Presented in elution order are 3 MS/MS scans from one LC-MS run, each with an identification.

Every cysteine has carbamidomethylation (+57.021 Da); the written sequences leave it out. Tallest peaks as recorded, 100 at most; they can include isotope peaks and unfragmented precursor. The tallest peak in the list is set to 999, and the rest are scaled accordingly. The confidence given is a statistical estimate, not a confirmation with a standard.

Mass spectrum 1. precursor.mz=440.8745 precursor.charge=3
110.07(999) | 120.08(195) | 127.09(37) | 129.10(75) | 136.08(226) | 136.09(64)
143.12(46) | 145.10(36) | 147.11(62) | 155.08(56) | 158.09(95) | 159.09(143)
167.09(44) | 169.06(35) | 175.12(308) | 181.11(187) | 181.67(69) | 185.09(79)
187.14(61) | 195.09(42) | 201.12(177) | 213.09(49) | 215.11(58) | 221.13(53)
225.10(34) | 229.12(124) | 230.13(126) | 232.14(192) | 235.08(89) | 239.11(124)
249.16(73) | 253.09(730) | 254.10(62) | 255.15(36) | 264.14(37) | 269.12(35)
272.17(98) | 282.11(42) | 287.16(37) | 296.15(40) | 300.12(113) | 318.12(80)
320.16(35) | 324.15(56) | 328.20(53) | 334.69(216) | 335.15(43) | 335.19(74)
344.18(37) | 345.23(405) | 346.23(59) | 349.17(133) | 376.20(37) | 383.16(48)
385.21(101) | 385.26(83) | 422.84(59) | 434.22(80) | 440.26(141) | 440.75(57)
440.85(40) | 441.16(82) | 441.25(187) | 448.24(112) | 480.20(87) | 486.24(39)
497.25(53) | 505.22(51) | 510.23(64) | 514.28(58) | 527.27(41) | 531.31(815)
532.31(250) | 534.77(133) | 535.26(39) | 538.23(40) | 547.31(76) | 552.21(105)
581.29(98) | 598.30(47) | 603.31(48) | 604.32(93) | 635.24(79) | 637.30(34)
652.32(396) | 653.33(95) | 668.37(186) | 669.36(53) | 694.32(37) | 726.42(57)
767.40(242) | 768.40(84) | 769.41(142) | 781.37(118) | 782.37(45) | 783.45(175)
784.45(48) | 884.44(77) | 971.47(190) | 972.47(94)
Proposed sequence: HDPSDTHWLGR
Confidence in the match: near certain
Calculated monoisotopic mass: 1319.6007 Da
Backbone bonds with an ion: 9 of 10
Fragment matches:
110.07	Imm-H
158.09	y1-NH3
159.09	Imm-W
175.12	y1
185.09	int. PS
213.09	int. DP
215.11	y2-NH3
225.10	a2
232.14	y2
235.08	b2-H2O
239.11	int. TH
253.09	b2
254.10	b2 13C
282.11	int. DPS-H2O
296.15	int. HW-CO
300.12	int. DPS
318.12	b6-H2O 2+
324.15	int. HW
328.20	y3-NH3
334.69	y5 2+
335.19	y5 2+ 13C
345.23	y3
346.23	y3 13C
376.20	y6-H2O 2+
385.21	y6 2+
486.24	y8 2+
514.28	y4-NH3
531.31	y4
532.31	y4 13C
534.77	y9 2+
535.26	y9 2+ 13C
538.23	int. PSDTH
552.21	b5
635.24	b6-H2O
668.37	y5
769.41	y6
884.44	y7
971.47	y8
972.47	y8 13C

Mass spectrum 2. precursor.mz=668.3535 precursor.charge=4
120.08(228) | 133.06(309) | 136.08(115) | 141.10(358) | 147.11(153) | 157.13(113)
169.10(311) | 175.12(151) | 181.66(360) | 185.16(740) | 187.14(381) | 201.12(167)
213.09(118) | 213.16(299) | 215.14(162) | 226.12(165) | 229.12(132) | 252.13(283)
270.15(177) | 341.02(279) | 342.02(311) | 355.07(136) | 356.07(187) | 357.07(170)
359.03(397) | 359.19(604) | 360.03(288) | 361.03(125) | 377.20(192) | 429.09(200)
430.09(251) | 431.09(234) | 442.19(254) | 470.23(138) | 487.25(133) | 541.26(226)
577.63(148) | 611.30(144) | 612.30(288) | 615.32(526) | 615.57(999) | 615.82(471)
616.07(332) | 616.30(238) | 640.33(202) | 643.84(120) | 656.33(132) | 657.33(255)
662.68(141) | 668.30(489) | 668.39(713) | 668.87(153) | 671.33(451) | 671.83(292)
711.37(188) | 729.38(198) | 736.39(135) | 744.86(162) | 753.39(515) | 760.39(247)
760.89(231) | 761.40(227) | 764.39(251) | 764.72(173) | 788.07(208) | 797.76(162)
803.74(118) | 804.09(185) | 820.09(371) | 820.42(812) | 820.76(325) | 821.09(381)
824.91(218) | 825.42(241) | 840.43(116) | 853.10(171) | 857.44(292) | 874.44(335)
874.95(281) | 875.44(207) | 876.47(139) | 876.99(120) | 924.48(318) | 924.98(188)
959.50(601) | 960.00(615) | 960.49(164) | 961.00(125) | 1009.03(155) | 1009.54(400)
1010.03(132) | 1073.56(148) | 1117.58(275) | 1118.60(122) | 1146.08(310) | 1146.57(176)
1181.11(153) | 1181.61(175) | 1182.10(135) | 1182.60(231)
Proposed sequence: VLPAGSEVAVVEHAGHFLQLEQPDK
Confidence in the match: near certain
Calculated monoisotopic mass: 2669.3813 Da
Backbone bonds with an ion: 16 of 24
Fragment matches:
120.08	Imm-F
147.11	y1
185.16	a2
213.16	b2
226.12	int. PAG
359.19	y3
442.19	int. PAGSE
470.23	y4-NH3
487.25	y4
541.26	int. PAGSEV
615.32	y23 4+
615.57	y23 4+ 13C
615.82	y23 4+ 13C2
616.07	y23 4+ 13C3
616.30	y5
656.33	y11 2+
711.37	y6-H2O
729.38	y6
760.39	y13 2+
760.89	y13 2+ 13C
820.09	y23 3+
820.42	y23 3+ 13C
820.76	y23 3+ 13C2
821.09	y23 3+ 13C3
824.91	y14 2+
857.44	y7
874.44	y15 2+
874.95	y15 2+ 13C
959.50	y17 2+
960.00	y17 2+ 13C
960.49	y17 2+ 13C2
961.00	y17 2+ 13C3
1009.03	y18 2+
1073.56	y19 2+
1117.58	y9
1181.11	y22 2+
1181.61	y22 2+ 13C
1182.10	y22 2+ 13C2
1182.60	y22 2+ 13C3

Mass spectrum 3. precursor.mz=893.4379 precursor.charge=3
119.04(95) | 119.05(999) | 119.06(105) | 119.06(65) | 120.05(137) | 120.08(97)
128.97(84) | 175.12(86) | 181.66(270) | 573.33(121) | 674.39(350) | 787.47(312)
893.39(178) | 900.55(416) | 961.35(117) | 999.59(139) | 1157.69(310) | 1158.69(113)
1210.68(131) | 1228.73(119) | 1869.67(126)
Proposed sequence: AGECEADLDVFDQAGTVLLTVEGLR
Confidence in the match: very likely
Calculated monoisotopic mass: 2677.2905 Da
Backbone bonds with an ion: 8 of 24
Fragment matches:
120.08	Imm-F
175.12	y1
573.33	y5
674.39	y6
787.47	y7
900.55	y8
961.35	b9
1157.69	y11
1158.69	y11 13C
1228.73	y12

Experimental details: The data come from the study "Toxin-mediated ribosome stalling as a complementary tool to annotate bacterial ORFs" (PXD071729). The sample is from Mycobacterium tuberculosis H37Rv. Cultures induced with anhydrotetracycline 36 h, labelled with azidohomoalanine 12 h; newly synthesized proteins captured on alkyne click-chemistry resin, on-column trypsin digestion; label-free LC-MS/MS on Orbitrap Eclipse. The digestion used trypsin. The instrument used was Orbitrap Eclipse.